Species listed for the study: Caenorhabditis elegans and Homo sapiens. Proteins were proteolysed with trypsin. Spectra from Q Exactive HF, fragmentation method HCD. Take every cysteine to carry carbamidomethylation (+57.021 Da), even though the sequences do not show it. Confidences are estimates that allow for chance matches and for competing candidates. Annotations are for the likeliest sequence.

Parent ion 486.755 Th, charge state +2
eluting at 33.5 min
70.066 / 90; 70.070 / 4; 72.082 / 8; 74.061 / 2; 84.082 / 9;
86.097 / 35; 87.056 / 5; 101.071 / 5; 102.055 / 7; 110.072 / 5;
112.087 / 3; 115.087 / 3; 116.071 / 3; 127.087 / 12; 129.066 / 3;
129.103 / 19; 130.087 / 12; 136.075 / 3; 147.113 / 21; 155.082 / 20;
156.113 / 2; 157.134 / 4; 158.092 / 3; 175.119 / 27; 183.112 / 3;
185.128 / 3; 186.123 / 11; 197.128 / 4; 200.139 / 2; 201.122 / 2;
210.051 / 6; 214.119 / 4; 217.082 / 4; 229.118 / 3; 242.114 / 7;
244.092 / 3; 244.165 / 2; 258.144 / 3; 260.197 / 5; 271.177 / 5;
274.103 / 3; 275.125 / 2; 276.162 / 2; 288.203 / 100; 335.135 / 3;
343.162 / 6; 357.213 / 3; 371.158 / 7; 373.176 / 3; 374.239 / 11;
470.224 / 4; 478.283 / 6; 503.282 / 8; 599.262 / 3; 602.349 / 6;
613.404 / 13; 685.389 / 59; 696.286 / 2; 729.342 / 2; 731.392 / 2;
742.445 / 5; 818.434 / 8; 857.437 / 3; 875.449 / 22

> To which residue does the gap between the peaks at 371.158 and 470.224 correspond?
It works out to 99.066, which fits valine (V) (residue mass 99.068).

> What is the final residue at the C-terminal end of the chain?
Lysine, symbol K.

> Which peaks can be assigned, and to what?
70.066 immonium P; 72.082 immonium V; 84.082 immonium K-NH3; 86.097 immonium L/I; 87.056 immonium N; 102.055 immonium E; 127.087 a2; 129.103 y1-H2O; 130.087 y1-NH3; 147.113 y1; 155.082 b2; 201.122 EV-CO internal; 214.119 a3; 217.082 SE internal; 229.118 EV internal; 242.114 b3; 244.092 EN internal; 260.197 y2; 274.103 GSE internal; 343.162 a4; 357.213 y3-NH3; 371.158 b4; 374.239 y3; 470.224 b5; 503.282 y4; 599.262 b6; 602.349 y5; 696.286 b7-NH3; 731.392 y6; 818.434 y7; 857.437 y8-H2O; 875.449 y8

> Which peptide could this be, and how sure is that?
PGSEVENLK (99%)